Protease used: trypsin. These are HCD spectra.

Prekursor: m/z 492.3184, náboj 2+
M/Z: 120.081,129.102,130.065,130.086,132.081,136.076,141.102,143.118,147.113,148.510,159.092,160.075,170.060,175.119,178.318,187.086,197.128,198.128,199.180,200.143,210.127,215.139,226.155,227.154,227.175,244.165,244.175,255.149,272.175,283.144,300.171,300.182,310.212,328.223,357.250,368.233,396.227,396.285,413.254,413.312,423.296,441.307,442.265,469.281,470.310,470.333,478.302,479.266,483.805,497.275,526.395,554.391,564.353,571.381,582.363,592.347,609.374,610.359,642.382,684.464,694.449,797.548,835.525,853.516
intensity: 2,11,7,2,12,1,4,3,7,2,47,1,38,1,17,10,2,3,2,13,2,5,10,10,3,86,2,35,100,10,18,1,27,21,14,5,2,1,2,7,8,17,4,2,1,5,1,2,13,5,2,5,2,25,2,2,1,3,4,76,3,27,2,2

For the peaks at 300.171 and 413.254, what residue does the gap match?
With a residue mass of 113.084, leucine or isoleucine (L/I) matches the gap of 113.083.

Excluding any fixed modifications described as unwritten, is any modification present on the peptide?
No, there is none to report.

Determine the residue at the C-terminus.
Lysine, written K.

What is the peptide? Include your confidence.
WIITLLPK
Reliability: secure

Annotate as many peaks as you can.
{"y1-H2O": 129.102, "y1-NH3": 130.086, "y1": 147.113, "imm W": 159.092, "IT-H2O internal": 197.128, "II-CO internal": 199.180, "IT internal": 215.139, "y2-H2O": 226.155, "y4-NH3^2+": 227.154, "II internal": 227.175, "y2": 244.165, "a2": 272.175, "b2": 300.171, "IIT-H2O internal": 310.212, "IIT internal": 328.223, "y3": 357.250, "b3": 413.254, "IITL internal": 441.307, "y4": 470.333, "p-NH3^2+": 483.805, "y5": 571.381, "b5-H2O": 609.374, "y6": 684.464, "y7": 797.548}

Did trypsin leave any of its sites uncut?
There are none.

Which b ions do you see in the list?
b2 and b3.

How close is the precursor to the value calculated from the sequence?
From the calculated m/z, 492.3180, an error of +0.7 ppm follows.

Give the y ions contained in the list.
y1, y2, y3, y4, y5, y6 and y7.